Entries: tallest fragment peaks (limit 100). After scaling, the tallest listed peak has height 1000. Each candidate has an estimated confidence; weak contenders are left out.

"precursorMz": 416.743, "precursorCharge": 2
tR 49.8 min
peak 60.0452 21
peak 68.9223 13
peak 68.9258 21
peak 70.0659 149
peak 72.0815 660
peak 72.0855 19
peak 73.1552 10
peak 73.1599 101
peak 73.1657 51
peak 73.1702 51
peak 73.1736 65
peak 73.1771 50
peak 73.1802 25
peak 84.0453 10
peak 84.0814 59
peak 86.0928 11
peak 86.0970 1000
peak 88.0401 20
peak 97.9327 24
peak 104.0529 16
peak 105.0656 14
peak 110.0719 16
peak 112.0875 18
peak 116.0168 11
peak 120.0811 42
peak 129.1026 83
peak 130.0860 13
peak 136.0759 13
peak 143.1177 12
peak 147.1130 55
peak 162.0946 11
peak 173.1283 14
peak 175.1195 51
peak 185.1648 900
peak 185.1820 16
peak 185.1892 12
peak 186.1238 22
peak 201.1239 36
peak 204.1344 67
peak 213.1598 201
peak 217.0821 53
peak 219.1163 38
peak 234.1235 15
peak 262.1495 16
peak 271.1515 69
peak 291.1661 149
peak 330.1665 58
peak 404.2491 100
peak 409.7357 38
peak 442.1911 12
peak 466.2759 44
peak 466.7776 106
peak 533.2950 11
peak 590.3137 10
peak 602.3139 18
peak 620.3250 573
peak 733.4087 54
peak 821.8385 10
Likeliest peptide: VISELSGK (99%)
Calculated mass: 831.4702 Da
Matched intensity: 78%
Backbone bonds with an ion: 7 of 7
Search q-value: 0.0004
From protein: Large ribosomal subunit protein P2 (NEMVEDRAFT_v1g160310, A7RLY2)
Residues: 42-49
Protein's organism: Nematostella vectensis
Measured neutral mass: 831.471 Da
Fragment matches: 60.0452 is imm. S; 72.0815 is imm. V; 84.0453 is imm. E-H2O; 84.0814 is imm. K-NH3; 86.0970 is imm. L/I; 129.1026 is y1-H2O; 130.0860 is y1-NH3; 147.1130 is y1; 173.1283 is int. IS-CO; 185.1648 is a2; 186.1238 is y2-H2O; 201.1239 is int. IS; 204.1344 is y2; 213.1598 is b2; 217.0821 is int. SE; 291.1661 is y3; 330.1665 is int. ISE; 404.2491 is y4; 533.2950 is y5; 602.3139 is y6-H2O; 620.3250 is y6; 733.4087 is y7

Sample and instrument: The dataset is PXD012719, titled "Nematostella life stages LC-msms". The biological source of the sample is Nematostella vectensis. The proteins were cleaved with trypsin. Instrument and fragmentation method: Q Exactive, HCD.